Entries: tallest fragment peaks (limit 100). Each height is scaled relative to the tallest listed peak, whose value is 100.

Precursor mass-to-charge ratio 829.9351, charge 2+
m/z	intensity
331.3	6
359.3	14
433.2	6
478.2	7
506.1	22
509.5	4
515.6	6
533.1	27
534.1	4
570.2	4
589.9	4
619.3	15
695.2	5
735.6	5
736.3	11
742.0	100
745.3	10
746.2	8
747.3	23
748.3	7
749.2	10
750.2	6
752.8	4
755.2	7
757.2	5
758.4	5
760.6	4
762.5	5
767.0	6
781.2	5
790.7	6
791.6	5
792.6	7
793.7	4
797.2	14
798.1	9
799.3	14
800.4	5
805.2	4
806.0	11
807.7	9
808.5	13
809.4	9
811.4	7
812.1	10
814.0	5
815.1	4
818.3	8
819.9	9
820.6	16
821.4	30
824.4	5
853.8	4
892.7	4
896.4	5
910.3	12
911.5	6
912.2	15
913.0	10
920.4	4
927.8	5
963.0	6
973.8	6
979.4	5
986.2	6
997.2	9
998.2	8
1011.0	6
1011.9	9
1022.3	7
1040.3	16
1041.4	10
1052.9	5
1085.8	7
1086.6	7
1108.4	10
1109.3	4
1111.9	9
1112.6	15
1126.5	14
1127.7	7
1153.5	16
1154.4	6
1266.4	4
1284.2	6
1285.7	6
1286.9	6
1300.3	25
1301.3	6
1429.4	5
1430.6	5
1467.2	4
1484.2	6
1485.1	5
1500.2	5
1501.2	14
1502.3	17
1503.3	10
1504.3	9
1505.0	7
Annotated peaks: 478.2 a2 | 506.1 b2 | 533.1 y5 | 534.1 y5+i | 619.3 b3 | 747.3 b4 | 748.3 b4+i | 749.2 y7 | 750.2 y7+i | 820.6 precursor-H2O^2 | 910.3 b5 | 911.5 b5+i | 912.2 y8 | 913.0 y8+i | 979.4 b6-H2O | 997.2 b6 | 1022.3 y9-H2O | 1040.3 y9 | 1041.4 y9+i | 1108.4 b7-H2O | 1126.5 b7 | 1153.5 y10 | 1154.4 y10+i | 1266.4 b9-H2O | 1300.3 y11 | 1301.3 y11+i
Suggested sequence: [+229.1629]-EFLQYSEGTLSR (99%)
Chemical formula: C71[13C]4H116N17[15N]O24
Calculated monoisotopic mass: 1657.8514 Da
Explained intensity: 33%
Bond coverage: 7 of 11
Measured neutral mass: 1657.856 Da
Order taken from the database: G8-R12

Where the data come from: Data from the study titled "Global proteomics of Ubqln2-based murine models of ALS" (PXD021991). Species listed for the study: Homo sapiens and Mus musculus. Experimental condition: material: hippocampus; tmt channels: Ubqln2 knockout and wild type littermates mixed; method: TMT10-plex SPS-MS3, Orbitrap Fusion; fraction: 6. Proteins were subjected to digestion with trypsin. The data were collected using CID fragmentation. Fragment tolerance: 0.5 m/z.